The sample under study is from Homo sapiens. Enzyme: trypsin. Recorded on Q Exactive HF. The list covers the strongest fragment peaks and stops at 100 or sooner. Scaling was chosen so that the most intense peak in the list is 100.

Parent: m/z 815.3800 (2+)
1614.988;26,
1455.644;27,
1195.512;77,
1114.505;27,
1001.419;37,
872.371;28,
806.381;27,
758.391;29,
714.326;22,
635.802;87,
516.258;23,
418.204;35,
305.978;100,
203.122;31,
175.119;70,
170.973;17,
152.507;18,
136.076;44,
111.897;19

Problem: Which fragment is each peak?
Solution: immonium Y at 136.076, y1 at 175.119, a2 at 203.122, y3-NH3 at 418.204, b4 at 516.258, y9++ at 635.802, b6 at 758.391, parent-H2O++ at 806.381, y6 at 872.371, y7 at 1001.419, y8 at 1114.505, b9 at 1195.512, b11 at 1455.644

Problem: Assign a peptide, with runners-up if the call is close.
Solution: VMERLEYC[+57.0215]NPYR [almost certain]

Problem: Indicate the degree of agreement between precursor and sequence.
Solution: The m/z calculates to 815.3792, so the error is +0.9 ppm.

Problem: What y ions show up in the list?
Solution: y1, y6, y7, y8 and y9.

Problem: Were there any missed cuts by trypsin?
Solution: Missed cleavage count: 1; located after R4.